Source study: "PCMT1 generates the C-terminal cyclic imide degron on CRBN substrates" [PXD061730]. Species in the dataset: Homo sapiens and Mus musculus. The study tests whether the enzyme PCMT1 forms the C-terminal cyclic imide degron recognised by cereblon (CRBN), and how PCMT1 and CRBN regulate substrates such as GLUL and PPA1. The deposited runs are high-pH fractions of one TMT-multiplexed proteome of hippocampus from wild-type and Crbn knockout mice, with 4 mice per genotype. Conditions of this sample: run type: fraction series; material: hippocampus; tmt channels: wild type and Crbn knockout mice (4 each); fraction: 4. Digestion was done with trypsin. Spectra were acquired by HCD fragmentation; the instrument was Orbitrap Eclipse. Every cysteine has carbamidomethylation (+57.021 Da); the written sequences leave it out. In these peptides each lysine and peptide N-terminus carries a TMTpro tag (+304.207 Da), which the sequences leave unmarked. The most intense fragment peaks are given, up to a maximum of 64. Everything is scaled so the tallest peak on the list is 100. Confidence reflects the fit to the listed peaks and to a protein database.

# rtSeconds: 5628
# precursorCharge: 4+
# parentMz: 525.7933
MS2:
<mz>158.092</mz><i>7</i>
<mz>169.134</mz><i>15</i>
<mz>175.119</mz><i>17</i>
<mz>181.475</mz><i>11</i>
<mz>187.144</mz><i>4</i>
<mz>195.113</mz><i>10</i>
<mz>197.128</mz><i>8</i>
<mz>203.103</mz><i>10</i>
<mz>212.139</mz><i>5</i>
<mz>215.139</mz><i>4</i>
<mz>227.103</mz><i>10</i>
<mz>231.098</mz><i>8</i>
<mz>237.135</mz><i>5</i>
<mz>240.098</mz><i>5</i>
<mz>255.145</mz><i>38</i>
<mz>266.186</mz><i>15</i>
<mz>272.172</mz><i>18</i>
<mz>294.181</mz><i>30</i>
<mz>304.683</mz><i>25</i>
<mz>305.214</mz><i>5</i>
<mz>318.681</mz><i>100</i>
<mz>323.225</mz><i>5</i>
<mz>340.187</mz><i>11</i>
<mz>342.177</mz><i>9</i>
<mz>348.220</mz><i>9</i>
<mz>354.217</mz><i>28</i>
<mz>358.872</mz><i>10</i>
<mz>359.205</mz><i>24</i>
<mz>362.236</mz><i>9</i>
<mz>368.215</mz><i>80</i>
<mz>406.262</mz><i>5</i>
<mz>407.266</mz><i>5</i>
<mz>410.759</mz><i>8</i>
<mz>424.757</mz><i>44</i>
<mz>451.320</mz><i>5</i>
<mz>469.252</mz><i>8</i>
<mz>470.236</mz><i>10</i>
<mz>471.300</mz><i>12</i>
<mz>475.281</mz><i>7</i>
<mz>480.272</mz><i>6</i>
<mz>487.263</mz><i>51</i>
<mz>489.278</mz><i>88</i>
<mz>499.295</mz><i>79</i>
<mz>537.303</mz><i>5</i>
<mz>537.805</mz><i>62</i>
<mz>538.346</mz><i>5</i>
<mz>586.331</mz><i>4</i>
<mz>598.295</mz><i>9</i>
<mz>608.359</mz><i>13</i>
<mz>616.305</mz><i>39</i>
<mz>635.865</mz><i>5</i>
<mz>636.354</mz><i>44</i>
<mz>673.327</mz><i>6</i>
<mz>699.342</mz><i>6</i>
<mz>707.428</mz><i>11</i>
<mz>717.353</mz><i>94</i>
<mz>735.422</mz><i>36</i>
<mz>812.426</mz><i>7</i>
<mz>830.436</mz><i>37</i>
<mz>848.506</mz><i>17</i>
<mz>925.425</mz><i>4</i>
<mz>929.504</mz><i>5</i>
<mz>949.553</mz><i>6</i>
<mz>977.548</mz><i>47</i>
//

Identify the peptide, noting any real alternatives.
GHHVLEPPVITEQSPR
How sure: 99%

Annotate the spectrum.
| m/z | ion |
|---|---|
| 158.092 | y1-NH3 |
| 169.134 | internal PV-CO |
| 175.119 | y1 |
| 187.144 | internal IT-CO |
| 195.113 | internal PP |
| 197.128 | internal PV |
| 203.103 | internal TE-CO |
| 215.139 | internal IT |
| 227.103 | internal EP |
| 231.098 | internal TE |
| 237.135 | internal HV |
| 255.145 | y2-NH3 |
| 272.172 | y2 |
| 294.181 | internal PPV |
| 305.214 | tag ion |
| 318.681 | b3(2+) |
| 340.187 | internal LEP |
| 342.177 | y3-NH3 |
| 358.872 | b7(3+) |
| 359.205 | y3 |
| 362.236 | b1 |
| 368.215 | b4(2+) |
| 407.266 | internal PPVI |
| 424.757 | b5(2+) |
| 469.252 | y4-H2O |
| 470.236 | y4-NH3 |
| 471.300 | a2 |
| 480.272 | b6-H2O(2+) |
| 487.263 | y4 |
| 489.278 | b6(2+) |
| 499.295 | b2 |
| 537.805 | b7(2+) |
| 586.331 | b8(2+) |
| 598.295 | y5-H2O |
| 608.359 | a3 |
| 616.305 | y5 |
| 635.865 | b9(2+) |
| 636.354 | b3 |
| 699.342 | y6-H2O |
| 707.428 | a4 |
| 717.353 | y6 |
| 735.422 | b4 |
| 812.426 | y7-H2O |
| 830.436 | y7 |
| 848.506 | b5 |
| 929.504 | y8 |
| 949.553 | a6 |
| 977.548 | b6 |

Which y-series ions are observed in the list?
y1, y2, y3, y4, y5, y6, y7 and y8.

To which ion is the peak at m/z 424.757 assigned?
For m/z 424.757, the assignment is b5(2+): the first 5 residues (GHHVL), charge 2+.

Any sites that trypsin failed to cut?
Zero.

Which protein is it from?
Neural cell adhesion molecule L1 (L1cam, P11627, Mus musculus), residues 28 to 43 (other genes whose proteins hold it: 1).